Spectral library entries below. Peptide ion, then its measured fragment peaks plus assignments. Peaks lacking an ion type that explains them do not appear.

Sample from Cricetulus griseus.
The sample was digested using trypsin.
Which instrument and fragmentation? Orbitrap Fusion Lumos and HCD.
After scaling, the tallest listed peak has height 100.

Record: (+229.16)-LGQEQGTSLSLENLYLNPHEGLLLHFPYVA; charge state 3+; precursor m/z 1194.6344
BEGIN PEAKS
1976.050 | 8 "b16"
1862.969 | 12 "b15"
1699.909 | 17 "b14"
1586.823 | 42 "b13"
1492.795 | 9 "y13"
1472.781 | 34 "b12"
1343.736 | 25 "b11"
1325.727 | 14 "b11-18"
1255.644 | 12 "b21^2+"
1230.654 | 70 "b10"
1212.643 | 59 "b10-18"
1202.658 | 8 "a10"
1154.096 | 14 "b19-17^2+"
1143.621 | 72 "b9"
1125.611 | 27 "b9-18"
1115.626 | 19 "a9"
1030.537 | 80 "b8"
1012.527 | 54 "b8-18"
1002.543 | 13 "a8"
943.505 | 69 "b7"
925.494 | 12 "b7-18"
915.510 | 19 "a7"
842.457 | 45 "b6"
785.436 | 75 "b5"
757.440 | 11 "a5"
657.377 | 72 "b4"
647.352 | 39 "int(PHEGLL)"
629.382 | 16 "a4"
596.308 | 12 "y5"
534.268 | 27 "int(PHEGL)"
528.335 | 40 "b3"
500.341 | 9 "a3"
449.240 | 24 "y4"
437.215 | 13 "int(HEGL)"
421.183 | 13 "int(PHEG)"
408.192 | 15 "int(FPY)"
400.276 | 15 "b2"
398.219 | 9 "int(LHF)"
364.235 | 9 "int(LLH)"
364.162 | 16 "int(PHE)"
360.192 | 26 "int(PYV)"
357.178 | 16 "int(LEN)"
343.255 | 23 "b1"
330.166 | 9 "int(SLE)"
315.260 | 12 "a1"
285.135 | 18 "int(HF)"
263.139 | 13 "int(YV)"
261.123 | 100 "int(PY)"
257.140 | 16 "int(HF-28)"
251.150 | 8 "int(LH)"
245.129 | 13 "int(FP)"
244.093 | 12 "int(EN)"
243.134 | 10 "int(LE)"
235.144 | 15 "int(YV-28)"
235.119 | 47 "int(PH)"
233.128 | 87 "int(PY-28)"
230.170 | 40 "cleaved tag"
228.134 | 8 "int(NL)"
226.082 | 9 "int(EN-18)"
217.134 | 9 "int(FP-28)"
207.124 | 13 "int(PH-28)"
201.123 | 19 "int(SL)"
173.128 | 16 "int(SL-28)"
136.076 | 30 "Imm-Y"
END PEAKS
Estimated confidence: 99%

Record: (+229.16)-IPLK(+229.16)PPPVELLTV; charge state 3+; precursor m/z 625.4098
BEGIN PEAKS
910.649 | 29 "b4"
715.965 | 77 "b9^2+ 13C"
715.463 | 75 "b9^2+"
651.446 | 18 "b8^2+ 13C"
650.942 | 12 "b8^2+"
568.403 | 31 "int(PLK(+229.16))"
520.278 | 21 "int(PPPVE)"
504.356 | 15 "b5^2+"
455.828 | 100 "b4^2+"
343.255 | 60 "b1"
315.260 | 19 "a1"
230.170 | 58 "cleaved tag"
219.134 | 35 "y2"
201.124 | 9 "y2-18"
END PEAKS
Estimated confidence: 99%

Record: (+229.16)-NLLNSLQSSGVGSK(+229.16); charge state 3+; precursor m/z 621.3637
BEGIN PEAKS
1243.684 | 3 "b10"
1225.674 | 3 "b10-18"
1012.597 | 9 "b7"
978.541 | 5 "y8"
961.517 | 4 "y8-17"
884.540 | 29 "b6"
866.529 | 8 "b6-18"
856.545 | 10 "a6"
850.483 | 18 "y7"
832.472 | 2 "y7-18"
771.456 | 70 "b5"
763.451 | 15 "y6"
753.445 | 27 "b5-18"
745.438 | 2 "y6-18"
743.461 | 11 "a5"
684.424 | 41 "b4"
676.419 | 29 "y5"
658.408 | 2 "y5-18"
656.429 | 3 "a4"
619.397 | 17 "y4"
570.381 | 45 "b3"
542.386 | 3 "a3"
520.329 | 100 "y3"
502.319 | 5 "y3-18"
480.768 | 2 "y8-18^2+"
463.307 | 24 "y2"
457.297 | 36 "b2"
429.302 | 7 "a2"
376.276 | 32 "y1"
344.214 | 11 "b1"
329.182 | 2 "int(SLQ)"
242.150 | 3 "int(LQ)"
232.092 | 2 "int(SSG)"
230.170 | 35 "cleaved tag"
216.098 | 3 "int(QS)"
214.082 | 6 "int(SSG-18)"
202.082 | 2 "int(NS)"
201.123 | 2 "int(SL)"
198.087 | 5 "int(QS-18)"
184.072 | 6 "int(NS-18)"
173.128 | 3 "int(SL-28)"
157.097 | 2 "int(GV)"
END PEAKS
Estimated confidence: 99%